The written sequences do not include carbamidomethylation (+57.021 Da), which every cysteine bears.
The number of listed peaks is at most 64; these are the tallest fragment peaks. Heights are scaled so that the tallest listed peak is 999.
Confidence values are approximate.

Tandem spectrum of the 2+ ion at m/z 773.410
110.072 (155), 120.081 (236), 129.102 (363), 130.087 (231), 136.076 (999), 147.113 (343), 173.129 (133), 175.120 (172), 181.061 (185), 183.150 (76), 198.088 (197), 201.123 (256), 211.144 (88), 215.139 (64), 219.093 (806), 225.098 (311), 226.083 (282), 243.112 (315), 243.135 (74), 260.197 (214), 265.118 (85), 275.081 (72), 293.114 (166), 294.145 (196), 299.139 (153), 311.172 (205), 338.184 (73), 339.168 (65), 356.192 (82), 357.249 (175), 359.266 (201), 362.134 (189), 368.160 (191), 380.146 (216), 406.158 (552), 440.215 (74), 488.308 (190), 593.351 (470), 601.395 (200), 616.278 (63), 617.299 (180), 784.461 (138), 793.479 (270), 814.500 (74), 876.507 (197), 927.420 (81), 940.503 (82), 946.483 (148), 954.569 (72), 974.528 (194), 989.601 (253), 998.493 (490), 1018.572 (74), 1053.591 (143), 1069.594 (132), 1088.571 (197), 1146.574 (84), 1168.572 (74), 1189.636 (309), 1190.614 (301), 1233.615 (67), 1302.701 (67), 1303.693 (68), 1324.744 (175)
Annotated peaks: 175.12 is y1 +R, 593.35 is y5, 793.48 is y7 +SL, 940.50 is y8 +M[Oxidation], 1053.59 is y9 +L, 293.11 is b2 +YE, 380.15 is b3 +S, 876.51 is y8-CH4SO, 362.13 is b3-H2O, 265.12 is a2, 110.07 is imm. H, 136.08 is imm. Y
Plausible peptides:
1) YESILM[Oxidation]SLPLHAR, probable
Mods: oxidation on M6
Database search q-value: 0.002
Protein: Oxygen-dependent coproporphyrinogen-III oxidase (Coprox, Q9V3D2)
Protein's organism: Drosophila melanogaster
Precursor neutral mass: 1544.805 Da
Order not fixed by the main ion series: Y1-E2, S7-L8, P9-A12
Apparently also in the isolation window: QNITNCNVLEVLK (2+, m/z 772.91): 147.11 is y1, 260.20 is y2, 356.19 is b3, 359.27 is y3, 488.31 is y4, 601.40 is y5, 814.50 is y7

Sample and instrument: Taxonomy: Drosophila melanogaster. Sample details: material: flight muscle. The proteins underwent trypsin digestion. The fragmentation method was HCD, and the measurements were made on Q Exactive HF.